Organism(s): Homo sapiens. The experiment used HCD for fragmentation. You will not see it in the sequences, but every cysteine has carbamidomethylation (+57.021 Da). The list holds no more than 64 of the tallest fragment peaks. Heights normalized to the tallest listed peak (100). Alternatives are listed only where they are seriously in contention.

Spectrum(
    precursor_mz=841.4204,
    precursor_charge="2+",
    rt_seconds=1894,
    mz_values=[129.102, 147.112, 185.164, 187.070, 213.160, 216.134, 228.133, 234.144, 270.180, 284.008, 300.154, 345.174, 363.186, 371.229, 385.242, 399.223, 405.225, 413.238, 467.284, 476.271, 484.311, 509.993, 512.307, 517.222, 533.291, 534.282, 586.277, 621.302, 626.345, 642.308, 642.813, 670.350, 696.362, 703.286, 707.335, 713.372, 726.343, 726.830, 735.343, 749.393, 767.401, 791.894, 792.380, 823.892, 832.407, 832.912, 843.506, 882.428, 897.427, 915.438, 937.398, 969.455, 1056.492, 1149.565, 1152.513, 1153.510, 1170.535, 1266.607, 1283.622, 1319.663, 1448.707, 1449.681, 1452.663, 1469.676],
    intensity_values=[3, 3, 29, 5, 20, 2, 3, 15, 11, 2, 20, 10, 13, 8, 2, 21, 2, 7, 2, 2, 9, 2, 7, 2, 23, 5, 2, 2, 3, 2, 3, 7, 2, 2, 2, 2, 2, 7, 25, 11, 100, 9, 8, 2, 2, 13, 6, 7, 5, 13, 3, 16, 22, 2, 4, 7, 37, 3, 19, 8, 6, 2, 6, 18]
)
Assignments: 147.112 (y1 +K), 234.144 (y2 +S), 363.186 (y3 +E), 476.271 (y4 +I), 533.291 (y5 +G), 670.350 (y6 +H), 767.401 (y7 +P), 882.428 (y8 +D), 969.455 (y9 +S), 1056.492 (y10 +S), 1170.535 (y11 +N), 1283.622 (y12 +L), 642.308 (y12²⁺), 1469.676 (y14 +GE), 735.343 (y14²⁺), 791.894 (y15²⁺ +L), 213.160 (b2 +VL), 270.180 (b3 +G), 399.223 (b4 +E), 512.307 (b5 +L), 626.345 (b6 +N), 713.372 (b7 +S), 915.438 (b9 +SD), 1149.565 (b11 +PH), 1319.663 (b13 +GI), 1448.707 (b14 +E), 129.102 (y1-H2O), 216.134 (y2-H2O), 345.174 (y3-H2O), 749.393 (y7-H2O), 1152.513 (y11-H2O), 1153.510 (y11-NH3), 1266.607 (y12-NH3), 1452.663 (y14-NH3), 726.343 (y14-H2O²⁺), 726.830 (y14-NH3²⁺), 696.362 (b7-NH3), 897.427 (b9-H2O), 185.164 (a2), 371.229 (a4), 484.311 (a5), 832.407 (precursor-H2O²⁺), 832.912 (precursor-NH3²⁺), 187.070 (internal GE), 228.133 (internal LN), 300.154 (internal LGE), 405.225 (internal PHGI), 413.238 (internal LGEL), 621.302 (internal PHGIES), 642.813 (y12²⁺+i)
Assignment: VLGELNSSDPHGIESK
Reliability: 0.99
Elemental formula: C71H116N20O27
Calculated mass: 1680.8319 Da
Mass error: -3.3 ppm
From protein: Transcription factor RelB (RELB, Q01201)
Location: 418-433
Taxon: Homo sapiens
Observed mass: 1680.826 Da